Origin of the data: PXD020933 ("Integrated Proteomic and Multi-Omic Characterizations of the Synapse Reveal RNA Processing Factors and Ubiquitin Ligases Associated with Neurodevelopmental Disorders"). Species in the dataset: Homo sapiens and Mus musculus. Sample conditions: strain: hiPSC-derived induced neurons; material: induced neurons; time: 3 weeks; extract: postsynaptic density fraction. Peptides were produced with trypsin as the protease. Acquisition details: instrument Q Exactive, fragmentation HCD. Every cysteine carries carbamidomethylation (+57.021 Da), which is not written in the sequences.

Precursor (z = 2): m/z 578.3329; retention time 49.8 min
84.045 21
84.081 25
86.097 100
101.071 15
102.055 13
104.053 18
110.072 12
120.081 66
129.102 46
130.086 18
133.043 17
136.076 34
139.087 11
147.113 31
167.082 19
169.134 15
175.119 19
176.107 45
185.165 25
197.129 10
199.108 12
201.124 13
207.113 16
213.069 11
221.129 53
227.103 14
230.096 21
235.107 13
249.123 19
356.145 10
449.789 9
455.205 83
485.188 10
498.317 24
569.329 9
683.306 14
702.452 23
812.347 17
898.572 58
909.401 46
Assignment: CPPVTTVLIR
P(correct): 90%
PTMs: only the fixed ones; Chemical formula: C51H90N14O14S; Calculated mass: 1154.6482 Da; Backbone bonds with an ion: 4 of 9; Residues whose order the peaks leave open: P3-V4, T5-I9
Fragment assignments: 175.119 -> y1, 702.452 -> y6, 898.572 -> y8, 449.789 -> y8(2+), 498.317 -> y9(2+), 133.043 -> a1, 230.096 -> a2, 569.329 -> p-18(2+), 86.097 -> imm(L/I)